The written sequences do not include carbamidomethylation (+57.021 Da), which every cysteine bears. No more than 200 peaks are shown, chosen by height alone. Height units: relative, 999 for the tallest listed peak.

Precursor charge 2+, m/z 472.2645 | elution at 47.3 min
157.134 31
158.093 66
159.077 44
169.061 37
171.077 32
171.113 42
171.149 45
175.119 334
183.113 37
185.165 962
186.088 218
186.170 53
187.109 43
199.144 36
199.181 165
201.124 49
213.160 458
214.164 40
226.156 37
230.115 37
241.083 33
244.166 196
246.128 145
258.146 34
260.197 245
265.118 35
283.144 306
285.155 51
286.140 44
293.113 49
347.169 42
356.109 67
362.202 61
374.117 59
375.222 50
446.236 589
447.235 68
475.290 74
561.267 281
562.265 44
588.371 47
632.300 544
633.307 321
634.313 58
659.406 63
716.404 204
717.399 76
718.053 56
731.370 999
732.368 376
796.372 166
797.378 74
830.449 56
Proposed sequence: LVVADVGDR (firm)
Mods: none; Chemical formula: C40H70N12O14; Theoretical neutral mass: 942.5134 Da; Share of listed intensity explained: 66%; Backbone bonds with an ion: 7 of 8; Order not fixed by the main ion series: G7-D8
Interpreted peaks:
| m/z | ion |
|---|---|
| 158.09 | y1-17 |
| 171.11 | internal VA |
| 171.15 | internal VV-28 |
| 175.12 | y1 |
| 185.17 | a2 |
| 186.17 | a2 M+1 |
| 199.14 | internal VV |
| 213.16 | b2 |
| 214.16 | b2 M+1 |
| 286.14 | internal VAD |
| 347.17 | y3 |
| 446.24 | y4 |
| 447.24 | y4 M+1 |
| 561.27 | y5 |
| 562.27 | y5 M+1 |
| 632.30 | y6 |
| 633.31 | y6 M+1 |
| 634.31 | y6 M+2 |
| 731.37 | y7 |
| 732.37 | y7 M+1 |
| 830.45 | y8 |

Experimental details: Conditions of this sample: organism: Thalassiosira pseudonana; strain: CCMP1335; material: whole cells; treatment: cobalt added (no zinc); time: log phase; medium: EDTA-buffered trace metal seawater medium. The protease here was trypsin. Source instrument: Q Exactive.